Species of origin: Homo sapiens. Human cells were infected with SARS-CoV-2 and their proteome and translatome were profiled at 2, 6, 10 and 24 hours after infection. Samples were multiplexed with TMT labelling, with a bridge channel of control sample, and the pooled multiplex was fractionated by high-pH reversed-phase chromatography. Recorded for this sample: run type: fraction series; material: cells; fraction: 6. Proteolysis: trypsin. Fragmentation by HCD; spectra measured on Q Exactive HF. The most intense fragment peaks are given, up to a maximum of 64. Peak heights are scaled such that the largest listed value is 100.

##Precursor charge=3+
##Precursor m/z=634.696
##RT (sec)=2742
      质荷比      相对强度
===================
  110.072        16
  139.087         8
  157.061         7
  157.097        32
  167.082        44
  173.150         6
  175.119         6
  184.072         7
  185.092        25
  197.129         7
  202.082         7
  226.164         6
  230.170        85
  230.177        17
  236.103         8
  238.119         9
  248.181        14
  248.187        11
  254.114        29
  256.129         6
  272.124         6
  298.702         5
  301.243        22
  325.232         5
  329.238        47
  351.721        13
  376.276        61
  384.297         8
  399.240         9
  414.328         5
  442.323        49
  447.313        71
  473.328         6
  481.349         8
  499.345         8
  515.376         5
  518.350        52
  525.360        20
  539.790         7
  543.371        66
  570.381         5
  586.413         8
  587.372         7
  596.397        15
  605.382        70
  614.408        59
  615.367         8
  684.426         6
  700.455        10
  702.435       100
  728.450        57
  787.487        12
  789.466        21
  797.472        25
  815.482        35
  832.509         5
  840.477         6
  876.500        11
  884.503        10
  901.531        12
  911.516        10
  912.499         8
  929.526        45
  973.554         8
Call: (tmt)-VLTANSNPSSPSAAK(tmt)
Estimated confidence: 0.99
Other candidates: none close
Formula: C76[13C]8H142N20[15N]2O27
Intensity explained: 86%
Protein match: MRG/MORF4L-binding protein (MRGBP, Q9NV56)
Residues: 186-200
Organism: Homo sapiens
Neutral mass: 1901.066 Da
Assignments:
157.10  int(PS-CO)
167.08  int(PS-H2O)
184.07  int(NS-H2O)
185.09  int(PS)
202.08  int(NS)
230.17  intact tag
238.12  int(PSA-H2O)
254.11  int(PSS-H2O)
256.13  int(PSA)
272.12  int(PSS)
301.24  a1+
329.24  b1+
351.72  y5++
376.28  y1+
414.33  a2+
442.32  b2+
447.31  y2+
515.38  a3+
518.35  y3+
525.36  b3-H2O+
543.37  b3+
586.41  a4+
587.37  y4-H2O+
596.40  b4-H2O+
605.38  y4+
614.41  b4+
684.43  y5-H2O+
700.46  a5+
702.44  y5+
728.45  b5+
787.49  a6+
789.47  y6+
797.47  b6-H2O+
815.48  b6+
876.50  y7+
901.53  a7+
911.52  b7-H2O+
912.50  b7-NH3+
929.53  b7+
973.55  y8+